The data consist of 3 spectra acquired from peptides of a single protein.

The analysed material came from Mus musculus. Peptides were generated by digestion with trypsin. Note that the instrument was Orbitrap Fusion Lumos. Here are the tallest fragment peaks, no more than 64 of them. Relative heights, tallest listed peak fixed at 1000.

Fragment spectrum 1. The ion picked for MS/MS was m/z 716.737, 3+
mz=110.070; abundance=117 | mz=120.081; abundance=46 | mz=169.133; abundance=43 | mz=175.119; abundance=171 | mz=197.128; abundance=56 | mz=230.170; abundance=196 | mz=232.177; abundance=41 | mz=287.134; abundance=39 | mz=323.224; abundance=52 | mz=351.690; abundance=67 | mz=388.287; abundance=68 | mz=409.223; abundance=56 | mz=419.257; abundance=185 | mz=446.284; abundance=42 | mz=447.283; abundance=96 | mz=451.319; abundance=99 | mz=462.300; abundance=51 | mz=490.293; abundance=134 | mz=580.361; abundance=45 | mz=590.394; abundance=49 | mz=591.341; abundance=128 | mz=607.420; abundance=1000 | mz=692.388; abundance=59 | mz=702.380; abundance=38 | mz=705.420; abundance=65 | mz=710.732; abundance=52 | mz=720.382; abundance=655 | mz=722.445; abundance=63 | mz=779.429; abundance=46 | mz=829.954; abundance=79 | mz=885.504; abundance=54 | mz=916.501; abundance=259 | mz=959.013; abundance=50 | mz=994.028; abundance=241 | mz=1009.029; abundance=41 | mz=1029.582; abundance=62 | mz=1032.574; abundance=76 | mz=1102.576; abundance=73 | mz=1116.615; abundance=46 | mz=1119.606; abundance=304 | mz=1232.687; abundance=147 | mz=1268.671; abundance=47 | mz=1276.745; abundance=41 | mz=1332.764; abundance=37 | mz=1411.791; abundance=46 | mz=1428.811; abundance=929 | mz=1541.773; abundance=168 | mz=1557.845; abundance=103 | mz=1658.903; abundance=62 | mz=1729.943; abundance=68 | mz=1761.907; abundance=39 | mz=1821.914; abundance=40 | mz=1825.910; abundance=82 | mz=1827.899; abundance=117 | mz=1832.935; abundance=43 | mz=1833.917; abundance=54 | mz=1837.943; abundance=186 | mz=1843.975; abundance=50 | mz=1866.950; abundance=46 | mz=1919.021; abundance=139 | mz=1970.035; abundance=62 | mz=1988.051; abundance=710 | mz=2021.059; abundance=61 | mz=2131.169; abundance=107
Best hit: (tmtpro)-NATEPVISFYDK(tmtpro)R, probability 0.99
What each peak is:
mz=110.070; abundance=117; label=unassigned | mz=120.081; abundance=46; label=immonium F | mz=169.133; abundance=43; label=int. PV-CO | mz=175.119; abundance=171; label=y1 | mz=197.128; abundance=56; label=int. PV | mz=230.170; abundance=196; label=unassigned | mz=232.177; abundance=41; label=unassigned | mz=287.134; abundance=39; label=unassigned | mz=323.224; abundance=52; label=unassigned | mz=351.690; abundance=67; label=unassigned | mz=388.287; abundance=68; label=unassigned | mz=409.223; abundance=56; label=unassigned | mz=419.257; abundance=185; label=b1 | mz=446.284; abundance=42; label=unassigned | mz=447.283; abundance=96; label=unassigned | mz=451.319; abundance=99; label=unassigned | mz=462.300; abundance=51; label=a2 | mz=490.293; abundance=134; label=b2 | mz=580.361; abundance=45; label=unassigned | mz=590.394; abundance=49; label=y2-NH3 | mz=591.341; abundance=128; label=b3 | mz=607.420; abundance=1000; label=y2 | mz=692.388; abundance=59; label=a4 | mz=702.380; abundance=38; label=b4-H2O | mz=705.420; abundance=65; label=y3-NH3 | mz=710.732; abundance=52; label=precursor-H2O+++ | mz=720.382; abundance=655; label=b4 | mz=722.445; abundance=63; label=y3 | mz=779.429; abundance=46; label=y10++ | mz=829.954; abundance=79; label=y11++ | mz=885.504; abundance=54; label=y4 | mz=916.501; abundance=259; label=b6 | mz=959.013; abundance=50; label=unassigned | mz=994.028; abundance=241; label=unassigned | mz=1009.029; abundance=41; label=unassigned | mz=1029.582; abundance=62; label=b7 | mz=1032.574; abundance=76; label=y5 | mz=1102.576; abundance=73; label=y6-NH3 | mz=1116.615; abundance=46; label=b8 | mz=1119.606; abundance=304; label=y6 | mz=1232.687; abundance=147; label=y7 | mz=1268.671; abundance=47; label=unassigned | mz=1276.745; abundance=41; label=unassigned | mz=1332.764; abundance=37; label=unassigned | mz=1411.791; abundance=46; label=y9-NH3 | mz=1428.811; abundance=929; label=y9 | mz=1541.773; abundance=168; label=b11 | mz=1557.845; abundance=103; label=y10 | mz=1658.903; abundance=62; label=y11 | mz=1729.943; abundance=68; label=y12 | mz=1761.907; abundance=39; label=unassigned | mz=1821.914; abundance=40; label=unassigned | mz=1825.910; abundance=82; label=unassigned | mz=1827.899; abundance=117; label=unassigned | mz=1832.935; abundance=43; label=unassigned | mz=1833.917; abundance=54; label=unassigned | mz=1837.943; abundance=186; label=unassigned | mz=1843.975; abundance=50; label=unassigned | mz=1866.950; abundance=46; label=unassigned | mz=1919.021; abundance=139; label=unassigned | mz=1970.035; abundance=62; label=unassigned | mz=1988.051; abundance=710; label=unassigned | mz=2021.059; abundance=61; label=unassigned | mz=2131.169; abundance=107; label=unassigned

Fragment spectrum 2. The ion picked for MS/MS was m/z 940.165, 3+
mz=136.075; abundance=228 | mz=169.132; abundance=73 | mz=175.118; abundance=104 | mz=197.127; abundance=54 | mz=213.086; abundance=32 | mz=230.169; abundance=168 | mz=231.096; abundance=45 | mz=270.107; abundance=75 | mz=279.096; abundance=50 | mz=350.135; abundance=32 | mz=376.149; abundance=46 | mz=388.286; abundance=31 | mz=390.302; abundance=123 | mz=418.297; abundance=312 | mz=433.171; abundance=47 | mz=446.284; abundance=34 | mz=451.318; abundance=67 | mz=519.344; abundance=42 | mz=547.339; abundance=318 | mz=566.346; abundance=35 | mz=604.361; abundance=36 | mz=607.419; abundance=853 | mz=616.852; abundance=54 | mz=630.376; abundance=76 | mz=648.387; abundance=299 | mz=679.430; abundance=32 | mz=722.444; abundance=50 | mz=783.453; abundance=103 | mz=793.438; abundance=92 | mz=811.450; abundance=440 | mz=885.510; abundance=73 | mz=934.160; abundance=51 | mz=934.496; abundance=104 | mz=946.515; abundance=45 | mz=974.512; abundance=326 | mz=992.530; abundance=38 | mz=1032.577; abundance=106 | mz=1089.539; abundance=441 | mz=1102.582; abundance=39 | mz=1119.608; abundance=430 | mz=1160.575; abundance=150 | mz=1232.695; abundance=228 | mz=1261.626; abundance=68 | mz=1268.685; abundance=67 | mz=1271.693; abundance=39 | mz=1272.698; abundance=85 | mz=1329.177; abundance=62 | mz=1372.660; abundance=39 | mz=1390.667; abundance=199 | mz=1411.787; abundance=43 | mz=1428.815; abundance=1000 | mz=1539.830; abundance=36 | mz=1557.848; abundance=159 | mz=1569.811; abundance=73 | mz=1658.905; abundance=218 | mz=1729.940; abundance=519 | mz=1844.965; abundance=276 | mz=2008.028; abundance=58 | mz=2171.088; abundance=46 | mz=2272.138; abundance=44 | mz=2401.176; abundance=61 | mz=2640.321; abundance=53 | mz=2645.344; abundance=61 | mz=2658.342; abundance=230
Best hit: (tmtpro)-LETYYN(deam)ATEPVISFYDK(tmtpro)R, probability 0.99
What each peak is:
mz=136.075; abundance=228; label=immonium Y | mz=169.132; abundance=73; label=int. PV-CO | mz=175.118; abundance=104; label=y1 | mz=197.127; abundance=54; label=int. PV | mz=213.086; abundance=32; label=int. ET-H2O | mz=230.169; abundance=168; label=unassigned | mz=231.096; abundance=45; label=int. ET | mz=270.107; abundance=75; label=unassigned | mz=279.096; abundance=50; label=int. YN(deam) | mz=350.135; abundance=32; label=int. YN(deam)A | mz=376.149; abundance=46; label=unassigned | mz=388.286; abundance=31; label=unassigned | mz=390.302; abundance=123; label=a1 | mz=418.297; abundance=312; label=b1 | mz=433.171; abundance=47; label=unassigned | mz=446.284; abundance=34; label=unassigned | mz=451.318; abundance=67; label=unassigned | mz=519.344; abundance=42; label=a2 | mz=547.339; abundance=318; label=b2 | mz=566.346; abundance=35; label=unassigned | mz=604.361; abundance=36; label=unassigned | mz=607.419; abundance=853; label=y2 | mz=616.852; abundance=54; label=y7++ | mz=630.376; abundance=76; label=b3-H2O | mz=648.387; abundance=299; label=b3 | mz=679.430; abundance=32; label=unassigned | mz=722.444; abundance=50; label=y3 | mz=783.453; abundance=103; label=a4 | mz=793.438; abundance=92; label=b4-H2O | mz=811.450; abundance=440; label=b4 | mz=885.510; abundance=73; label=y4 | mz=934.160; abundance=51; label=precursor-H2O+++ | mz=934.496; abundance=104; label=precursor-H2O+++ 13C | mz=946.515; abundance=45; label=a5 | mz=974.512; abundance=326; label=b5 | mz=992.530; abundance=38; label=unassigned | mz=1032.577; abundance=106; label=y5 | mz=1089.539; abundance=441; label=b6 | mz=1102.582; abundance=39; label=y6-NH3 | mz=1119.608; abundance=430; label=y6 | mz=1160.575; abundance=150; label=b7 | mz=1232.695; abundance=228; label=y7 | mz=1261.626; abundance=68; label=b8 | mz=1268.685; abundance=67; label=unassigned | mz=1271.693; abundance=39; label=unassigned | mz=1272.698; abundance=85; label=unassigned | mz=1329.177; abundance=62; label=unassigned | mz=1372.660; abundance=39; label=b9-H2O | mz=1390.667; abundance=199; label=b9 | mz=1411.787; abundance=43; label=y9-NH3 | mz=1428.815; abundance=1000; label=y9 | mz=1539.830; abundance=36; label=unassigned | mz=1557.848; abundance=159; label=y10 | mz=1569.811; abundance=73; label=unassigned | mz=1658.905; abundance=218; label=y11 | mz=1729.940; abundance=519; label=y12 | mz=1844.965; abundance=276; label=y13 | mz=2008.028; abundance=58; label=y14 | mz=2171.088; abundance=46; label=y15 | mz=2272.138; abundance=44; label=y16 | mz=2401.176; abundance=61; label=y17 | mz=2640.321; abundance=53; label=unassigned | mz=2645.344; abundance=61; label=unassigned | mz=2658.342; abundance=230; label=unassigned

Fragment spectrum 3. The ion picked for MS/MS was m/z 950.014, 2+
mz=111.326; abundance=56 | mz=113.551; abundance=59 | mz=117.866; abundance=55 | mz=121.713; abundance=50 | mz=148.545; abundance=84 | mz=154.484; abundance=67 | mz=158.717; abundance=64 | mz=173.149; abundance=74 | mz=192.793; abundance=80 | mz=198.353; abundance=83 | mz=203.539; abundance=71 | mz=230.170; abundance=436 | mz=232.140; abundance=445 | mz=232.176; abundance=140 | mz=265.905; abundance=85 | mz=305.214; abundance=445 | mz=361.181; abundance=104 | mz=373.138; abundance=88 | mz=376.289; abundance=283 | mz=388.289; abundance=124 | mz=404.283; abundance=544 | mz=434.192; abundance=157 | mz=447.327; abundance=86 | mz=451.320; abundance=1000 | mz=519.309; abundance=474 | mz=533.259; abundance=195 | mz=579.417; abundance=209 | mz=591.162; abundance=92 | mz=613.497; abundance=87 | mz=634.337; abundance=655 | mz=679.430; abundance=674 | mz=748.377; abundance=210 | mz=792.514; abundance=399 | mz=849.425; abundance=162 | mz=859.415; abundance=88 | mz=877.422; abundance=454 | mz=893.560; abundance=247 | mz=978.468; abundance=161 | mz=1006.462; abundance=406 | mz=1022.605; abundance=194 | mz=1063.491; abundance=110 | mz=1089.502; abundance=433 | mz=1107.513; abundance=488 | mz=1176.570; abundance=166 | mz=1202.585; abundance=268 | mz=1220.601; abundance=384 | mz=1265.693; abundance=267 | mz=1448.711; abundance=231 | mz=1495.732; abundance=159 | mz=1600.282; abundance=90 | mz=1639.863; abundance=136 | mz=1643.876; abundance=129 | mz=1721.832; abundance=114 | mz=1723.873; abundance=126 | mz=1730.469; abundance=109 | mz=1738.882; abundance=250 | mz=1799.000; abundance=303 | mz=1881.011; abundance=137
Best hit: (tmtpro)-VDDNEETIK(succ)K(tmtpro), probability 0.90
What each peak is:
mz=111.326; abundance=56; label=unassigned | mz=113.551; abundance=59; label=unassigned | mz=117.866; abundance=55; label=unassigned | mz=121.713; abundance=50; label=unassigned | mz=148.545; abundance=84; label=unassigned | mz=154.484; abundance=67; label=unassigned | mz=158.717; abundance=64; label=unassigned | mz=173.149; abundance=74; label=unassigned | mz=192.793; abundance=80; label=unassigned | mz=198.353; abundance=83; label=unassigned | mz=203.539; abundance=71; label=unassigned | mz=230.170; abundance=436; label=unassigned | mz=232.140; abundance=445; label=unassigned | mz=232.176; abundance=140; label=unassigned | mz=265.905; abundance=85; label=unassigned | mz=305.214; abundance=445; label=whole tag | mz=361.181; abundance=104; label=unassigned | mz=373.138; abundance=88; label=int. NEE | mz=376.289; abundance=283; label=a1 | mz=388.289; abundance=124; label=unassigned | mz=404.283; abundance=544; label=b1 | mz=434.192; abundance=157; label=unassigned | mz=447.327; abundance=86; label=unassigned | mz=451.320; abundance=1000; label=y1 | mz=519.309; abundance=474; label=b2 | mz=533.259; abundance=195; label=unassigned | mz=579.417; abundance=209; label=unassigned | mz=591.162; abundance=92; label=unassigned | mz=613.497; abundance=87; label=unassigned | mz=634.337; abundance=655; label=b3 | mz=679.430; abundance=674; label=y2 | mz=748.377; abundance=210; label=b4 | mz=792.514; abundance=399; label=y3 | mz=849.425; abundance=162; label=a5 | mz=859.415; abundance=88; label=b5-H2O | mz=877.422; abundance=454; label=b5 | mz=893.560; abundance=247; label=y4 | mz=978.468; abundance=161; label=a6 | mz=1006.462; abundance=406; label=b6 | mz=1022.605; abundance=194; label=y5 | mz=1063.491; abundance=110; label=unassigned | mz=1089.502; abundance=433; label=b7-H2O | mz=1107.513; abundance=488; label=b7 | mz=1176.570; abundance=166; label=unassigned | mz=1202.585; abundance=268; label=b8-H2O | mz=1220.601; abundance=384; label=b8 | mz=1265.693; abundance=267; label=y7 | mz=1448.711; abundance=231; label=b9 | mz=1495.732; abundance=159; label=y9 | mz=1600.282; abundance=90; label=unassigned | mz=1639.863; abundance=136; label=unassigned | mz=1643.876; abundance=129; label=unassigned | mz=1721.832; abundance=114; label=unassigned | mz=1723.873; abundance=126; label=unassigned | mz=1730.469; abundance=109; label=unassigned | mz=1738.882; abundance=250; label=unassigned | mz=1799.000; abundance=303; label=unassigned | mz=1881.011; abundance=137; label=unassigned

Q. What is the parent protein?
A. Adenylate kinase isoenzyme 1 (Ak1, Q9R0Y5).

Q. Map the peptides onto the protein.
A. VDDNEETIKK (139-148), LETYYNATEPVISFYDKR (150-167), NATEPVISFYDKR (155-167).

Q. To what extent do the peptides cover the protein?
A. 28 of 194 residues; coverage 14%.